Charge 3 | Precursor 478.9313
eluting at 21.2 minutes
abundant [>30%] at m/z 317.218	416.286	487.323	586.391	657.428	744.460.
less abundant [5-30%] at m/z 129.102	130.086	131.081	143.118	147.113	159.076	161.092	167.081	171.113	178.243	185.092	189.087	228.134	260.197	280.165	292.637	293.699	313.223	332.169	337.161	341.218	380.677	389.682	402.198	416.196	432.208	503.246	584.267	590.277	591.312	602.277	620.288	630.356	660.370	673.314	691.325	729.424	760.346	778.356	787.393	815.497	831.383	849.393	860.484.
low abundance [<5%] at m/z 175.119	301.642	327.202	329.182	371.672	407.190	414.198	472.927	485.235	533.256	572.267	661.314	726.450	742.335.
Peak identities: 487.323 (y5); 586.391 (y6); 744.460 (y8); 657.428 (y7); 416.286 (y4); 317.218 (y3); 849.393 (b9); 228.134 (AVG internal); 129.102 (y1-18); 691.325 (b7); 143.118 (AV-28 internal); 760.346 (b8-18); 147.113 (y1); 620.288 (b6); 131.081 (SA-28 internal); 602.277 (b6-18); 831.383 (b9-18); 171.113 (AV internal); 380.677 (b8-18^2+); 159.076 (SA internal); 778.356 (b8); 673.314 (b7-18); 416.196 (b9-18^2+); 260.197 (y2); 189.087 (b2); 341.218 (AVAV internal); 293.699 (y6^2+); 161.092 (a2); 389.682 (b8^2+); 815.497 (y9); 432.208 (b4); 337.161 (b7-18^2+); 130.086 (y1-17); 301.642 (b6-18^2+); 533.256 (b5); 414.198 (b4-18); 472.927 (prec-18^3+); 329.182 (ASAV internal); 726.450 (y8-18); 327.202 (VAVG internal)
Top hit: TSKDTSASAVAVGLK [high]
Theoretical neutral mass: 1433.7726 Da
Error: -0.3 ppm
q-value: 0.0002
Protein match: Trifunctional enzyme subunit alpha, mitochondrial (HADHA, P40939)
Location: 517-531
Organism: Homo sapiens
Neutral mass: 1433.772 Da
Residues whose order the peaks leave open: T1-S2, K3-D4

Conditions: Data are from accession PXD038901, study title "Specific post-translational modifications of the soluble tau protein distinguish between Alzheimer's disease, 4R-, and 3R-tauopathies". The sample was prepared from Homo sapiens. Digested with trypsin. Fragmentation by HCD; spectra measured on Orbitrap Fusion Lumos.